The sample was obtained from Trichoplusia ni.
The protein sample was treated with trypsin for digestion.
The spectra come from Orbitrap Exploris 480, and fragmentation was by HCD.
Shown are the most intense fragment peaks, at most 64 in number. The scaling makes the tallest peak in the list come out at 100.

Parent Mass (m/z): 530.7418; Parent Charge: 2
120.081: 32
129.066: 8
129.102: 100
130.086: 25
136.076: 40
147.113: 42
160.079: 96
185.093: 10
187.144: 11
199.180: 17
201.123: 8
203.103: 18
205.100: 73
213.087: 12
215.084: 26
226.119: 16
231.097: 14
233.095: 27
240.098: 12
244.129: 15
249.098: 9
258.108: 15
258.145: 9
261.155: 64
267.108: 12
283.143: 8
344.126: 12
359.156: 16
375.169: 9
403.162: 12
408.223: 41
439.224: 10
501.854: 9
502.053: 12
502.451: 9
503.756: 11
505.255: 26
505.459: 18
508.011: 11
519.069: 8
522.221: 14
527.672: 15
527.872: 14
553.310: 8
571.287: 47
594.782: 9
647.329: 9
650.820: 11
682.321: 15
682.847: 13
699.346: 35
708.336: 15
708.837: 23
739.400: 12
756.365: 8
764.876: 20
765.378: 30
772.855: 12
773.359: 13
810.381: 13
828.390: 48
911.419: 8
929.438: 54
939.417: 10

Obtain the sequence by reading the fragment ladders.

Neutral precursor mass: 1059.469 Da, from m/z 530.7418 at charge 2+.

Beginning at water plus a proton (19.018), read the y ions from the C-terminus:
y1 147.113: +128.095 = K
y2 261.155: +114.042 = N
y3 408.223: +147.068 = F
y4 571.287: +163.064 = Y
y5 699.346: +128.059 = Q
y6 828.390: +129.044 = E
y7 929.438: +101.048 = T
How far from the last y ion to MH+? 131.04 = M

For the matched peptide, MTEQYFNK, the calculated mass is 1059.470 Da.

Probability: 99%
Peak labels: 129.102 y1-H2O; 205.100 a2; 261.155 y2; 929.438 y7; 828.390 y6; 571.287 y4; 147.113 y1; 408.223 y3; 136.076 imm(Y); 699.346 y5; 120.081 imm(F); 233.095 b2; 215.084 b2-H2O; 130.086 y1-NH3; 203.103 internal-TE-CO; 359.156 internal-TEQ; 244.129 y2-NH3; 682.321 y5-NH3; 258.108 internal-EQ; 231.097 internal-TE; 522.221 internal-TEQY; 810.381 y6-H2O; 240.098 internal-EQ-H2O; 344.126 b3-H2O; 213.087 internal-TE-H2O; 911.419 y7-H2O